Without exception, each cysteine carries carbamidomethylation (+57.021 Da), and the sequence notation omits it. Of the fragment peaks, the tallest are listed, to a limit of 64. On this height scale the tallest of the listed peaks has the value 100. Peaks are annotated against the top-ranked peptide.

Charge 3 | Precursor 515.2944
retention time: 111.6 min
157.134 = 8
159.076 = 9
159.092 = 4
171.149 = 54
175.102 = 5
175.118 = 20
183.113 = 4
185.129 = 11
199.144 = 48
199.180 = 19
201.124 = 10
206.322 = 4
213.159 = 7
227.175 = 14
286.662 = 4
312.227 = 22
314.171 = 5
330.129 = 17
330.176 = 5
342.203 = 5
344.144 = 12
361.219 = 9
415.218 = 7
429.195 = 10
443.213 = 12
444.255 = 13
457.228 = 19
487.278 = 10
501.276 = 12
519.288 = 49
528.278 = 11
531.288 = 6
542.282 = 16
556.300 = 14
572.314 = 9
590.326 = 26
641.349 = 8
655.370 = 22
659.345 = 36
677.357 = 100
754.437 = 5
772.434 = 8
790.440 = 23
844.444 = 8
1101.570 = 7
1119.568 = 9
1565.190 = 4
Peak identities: 175.118 y1 +R, 361.219 y3 +SV, 519.288 y5 +GT, 590.326 y6 +A, 677.357 y7 +S, 790.440 y8 +I, 1119.568 y11 +DDV, 199.144 b2 +VV, 312.227 b3 +I, 655.370 b6 +IDD, 754.437 b7 +V, 444.255 y4-H2O, 501.276 y5-H2O, 572.314 y6-H2O, 286.662 y6-H2O++, 659.345 y7-H2O, 330.176 y7-H2O++, 772.434 y8-H2O, 171.149 a2, 159.076 SA internal, 183.113 IS-H2O internal, 199.180 II-CO internal, 201.124 IS internal, 213.159 VI internal, 227.175 II internal, 330.129 DDV internal, 342.203 IID internal, 344.144 IDD internal, 415.218 DVIS internal, 443.213 IDDV internal, 457.228 IIDD internal
Match: VVIIDDVISAGTSVR (99%)
Mods: none; Theoretical neutral mass: 1542.8617 Da; Mass error: -0.2 ppm; Backbone bonds with an ion: 10 of 14; Species: Cupriavidus metallidurans; Observed mass: 1542.861 Da; Order not shown by the fragments: G11-T12, S13-V14

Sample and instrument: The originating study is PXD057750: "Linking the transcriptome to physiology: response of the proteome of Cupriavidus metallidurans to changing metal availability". Origin (species): Cupriavidus metallidurans CH34. The sample: medium: Tris-buffered mineral salt medium with sodium gluconate. Protease for the digest: trypsin. For these measurements the instrument was Orbitrap Exploris 480 and fragmentation was done by HCD.